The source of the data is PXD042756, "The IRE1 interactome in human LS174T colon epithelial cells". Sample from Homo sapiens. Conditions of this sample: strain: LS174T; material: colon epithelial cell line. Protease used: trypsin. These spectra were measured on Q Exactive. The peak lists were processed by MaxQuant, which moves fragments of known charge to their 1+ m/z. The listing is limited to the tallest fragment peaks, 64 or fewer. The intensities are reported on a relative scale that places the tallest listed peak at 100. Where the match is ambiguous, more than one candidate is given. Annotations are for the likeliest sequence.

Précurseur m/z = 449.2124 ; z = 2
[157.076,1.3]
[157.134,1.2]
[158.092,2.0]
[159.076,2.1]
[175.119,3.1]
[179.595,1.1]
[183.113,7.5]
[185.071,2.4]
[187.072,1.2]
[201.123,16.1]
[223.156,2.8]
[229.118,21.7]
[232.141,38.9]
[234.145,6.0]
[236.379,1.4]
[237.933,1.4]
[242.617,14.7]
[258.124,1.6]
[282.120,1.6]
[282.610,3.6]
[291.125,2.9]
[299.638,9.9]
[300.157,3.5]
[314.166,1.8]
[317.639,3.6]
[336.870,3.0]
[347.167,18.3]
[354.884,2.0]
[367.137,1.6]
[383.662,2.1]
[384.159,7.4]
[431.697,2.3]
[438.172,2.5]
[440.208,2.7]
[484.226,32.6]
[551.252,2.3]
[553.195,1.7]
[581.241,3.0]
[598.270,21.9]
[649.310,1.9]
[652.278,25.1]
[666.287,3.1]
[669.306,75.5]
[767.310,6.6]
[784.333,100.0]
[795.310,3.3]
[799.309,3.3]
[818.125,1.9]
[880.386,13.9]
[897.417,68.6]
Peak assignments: 175.119 y1 +R, 232.141 y2 +G, 347.167 y3 +D, 484.226 y4 +H, 242.617 y4++, 598.270 y5 +N, 299.638 y5++, 669.306 y6 +A, 784.333 y7 +D, 229.118 b2 +LD, 300.157 b3 +A, 551.252 b5 +NH, 666.287 b6 +D, 158.092 y1-NH3, 581.241 y5-NH3, 291.125 y5-NH3++, 652.278 y6-NH3, 767.310 y7-NH3, 383.662 y7-H2O++, 384.159 y7-NH3++, 201.123 a2, 440.208 parent-H2O++, 897.417 parent, 159.076 int(DA-CO), 187.072 int(DA), 367.137 int(NHD), 438.172 int(DANH)
Best match: LDANHDGR (firm)
Mods: none
Elemental formula: C35H56N14O14
Theoretical neutral mass: 896.4100 Da
Precursor error: +0.2 ppm
Matched intensity: 87%
Protein match: Protein S100-A16 (S100A16, Q96FQ6)
Organism: Homo sapiens
Precursor neutral mass: 896.410 Da
Specificity: one end was not made by the enzyme